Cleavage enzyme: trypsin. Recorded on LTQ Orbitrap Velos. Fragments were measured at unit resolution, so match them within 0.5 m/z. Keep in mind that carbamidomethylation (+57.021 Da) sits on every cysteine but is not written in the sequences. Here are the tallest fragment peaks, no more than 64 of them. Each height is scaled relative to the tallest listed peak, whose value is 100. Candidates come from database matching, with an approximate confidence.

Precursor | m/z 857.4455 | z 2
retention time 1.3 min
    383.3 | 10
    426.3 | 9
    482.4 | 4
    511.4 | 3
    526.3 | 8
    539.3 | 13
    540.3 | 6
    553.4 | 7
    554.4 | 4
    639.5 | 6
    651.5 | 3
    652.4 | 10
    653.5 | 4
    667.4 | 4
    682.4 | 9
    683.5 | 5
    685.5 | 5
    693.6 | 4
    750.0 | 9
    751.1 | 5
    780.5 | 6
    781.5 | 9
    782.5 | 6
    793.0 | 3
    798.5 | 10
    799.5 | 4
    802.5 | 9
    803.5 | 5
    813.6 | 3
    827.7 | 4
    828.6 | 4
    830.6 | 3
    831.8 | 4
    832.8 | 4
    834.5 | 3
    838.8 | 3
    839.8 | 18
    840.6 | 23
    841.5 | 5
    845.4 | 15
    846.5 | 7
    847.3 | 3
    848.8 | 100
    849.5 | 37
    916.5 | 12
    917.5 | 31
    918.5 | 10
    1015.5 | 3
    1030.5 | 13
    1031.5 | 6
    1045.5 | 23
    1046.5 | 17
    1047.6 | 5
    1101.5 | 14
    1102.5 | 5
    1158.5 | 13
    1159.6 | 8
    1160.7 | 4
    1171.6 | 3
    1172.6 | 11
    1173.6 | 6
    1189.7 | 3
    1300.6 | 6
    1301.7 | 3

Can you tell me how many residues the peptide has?
It contains 16 residues.

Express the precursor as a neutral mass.
Take the m/z, subtract 1.00728, multiply what remains by 2, and you get 1712.876 Da.

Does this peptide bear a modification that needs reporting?
Nope.

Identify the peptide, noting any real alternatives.
QSLGGLIEAYEAVAHR
Confidence: confident, 99%
Also possible: none in contention

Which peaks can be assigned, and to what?
383.3 → y3
426.3 → b5-NH3
482.4 → y4
539.3 → b6-NH3
540.3 → b6-NH3 M+1
553.4 → y5
651.5 → b7-H2O
652.4 → b7-NH3
653.5 → b7-NH3 M+1
682.4 → y6
750.0 → y14 2+
780.5 → b8-H2O
781.5 → b8-NH3
782.5 → b8-NH3 M+1
798.5 → b8
799.5 → b8 M+1
845.4 → y7
846.5 → y7 M+1
848.8 → precursor-H2O 2+
916.5 → y8
1015.5 → b10-NH3
1045.5 → y9
1046.5 → y9 M+1
1158.5 → y10
1159.6 → y10 M+1

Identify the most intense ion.
m/z 848.8 is identified as precursor-H2O 2+, representing the whole peptide after loss of water.

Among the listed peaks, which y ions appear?
y3, y4, y5, y6, y7, y8, y9, y10 and y14.

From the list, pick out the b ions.
b8.

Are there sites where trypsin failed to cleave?
Zero missed sites.